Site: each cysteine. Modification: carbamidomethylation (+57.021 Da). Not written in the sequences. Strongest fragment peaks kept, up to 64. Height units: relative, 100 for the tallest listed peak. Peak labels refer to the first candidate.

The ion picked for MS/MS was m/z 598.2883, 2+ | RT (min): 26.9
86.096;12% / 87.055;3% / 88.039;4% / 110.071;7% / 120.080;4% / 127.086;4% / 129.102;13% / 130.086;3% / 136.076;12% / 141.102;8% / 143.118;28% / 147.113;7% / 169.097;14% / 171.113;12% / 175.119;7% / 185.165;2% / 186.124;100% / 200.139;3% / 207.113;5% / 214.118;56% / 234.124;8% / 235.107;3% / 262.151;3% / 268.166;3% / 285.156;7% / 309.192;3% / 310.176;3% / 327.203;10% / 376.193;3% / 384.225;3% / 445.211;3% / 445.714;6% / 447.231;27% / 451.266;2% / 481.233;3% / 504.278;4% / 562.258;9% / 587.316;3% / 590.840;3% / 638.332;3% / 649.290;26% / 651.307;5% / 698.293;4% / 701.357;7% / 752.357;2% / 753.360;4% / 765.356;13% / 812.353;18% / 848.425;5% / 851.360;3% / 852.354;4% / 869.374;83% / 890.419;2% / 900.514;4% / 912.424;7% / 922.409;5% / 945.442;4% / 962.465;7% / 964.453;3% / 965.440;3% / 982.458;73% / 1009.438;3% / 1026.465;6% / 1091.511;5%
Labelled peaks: imm L/I at 86.096, a1 at 87.055, imm D at 88.039, imm Y at 136.076, y1 at 175.119, a2 at 186.124, b2 at 214.118, y2 at 262.151, b3-H2O at 309.192, b3-NH3 at 310.176, b3 at 327.203, y3 at 376.193, b4 at 384.225, y4 at 447.231, y5 at 562.258, y6 at 649.290, y7 at 812.353, y8-H2O at 851.360, y8-NH3 at 852.354, y8 at 869.374, y9-H2O at 964.453, y9-NH3 at 965.440, y9 at 982.458
Top candidate: NVLGYSDANSR, 0.99
Mods: none
Elemental formula: C49H78N16O19
Calculated monoisotopic mass: 1194.5629 Da
Explained intensity: 66%
Cleavages seen: 9 of 10
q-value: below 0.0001
Protein: CTP synthase (pyrG, A0A2A6EDT4)
Residues: 395-405
Protein's organism: Prevotella intermedia
Observed mass: 1194.562 Da
Likely co-fragmented peptide: GINFNM[+15.9949]NSGVK, charge 2, m/z 598.79; its peaks: y1 at 147.113, b2 at 171.113, b3 at 285.156, y5 at 504.278, y7 at 765.356, y8 at 912.424, y9 at 1026.465

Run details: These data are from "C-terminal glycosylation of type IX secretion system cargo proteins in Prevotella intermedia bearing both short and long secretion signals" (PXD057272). Organism: Prevotella intermedia ATCC 25611 = DSM 20706. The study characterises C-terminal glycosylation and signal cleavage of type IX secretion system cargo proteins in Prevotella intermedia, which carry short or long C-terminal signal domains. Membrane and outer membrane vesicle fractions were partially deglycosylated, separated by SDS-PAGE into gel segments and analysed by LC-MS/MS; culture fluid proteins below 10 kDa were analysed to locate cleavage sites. Sample conditions: strain: ATCC 25611; medium: brain-heart infusion and tryptic soy broth with hemin, vitamin K and cysteine; time: 24 h growth. The digesting enzyme was trypsin. Mass spectrometer: Orbitrap Fusion Lumos.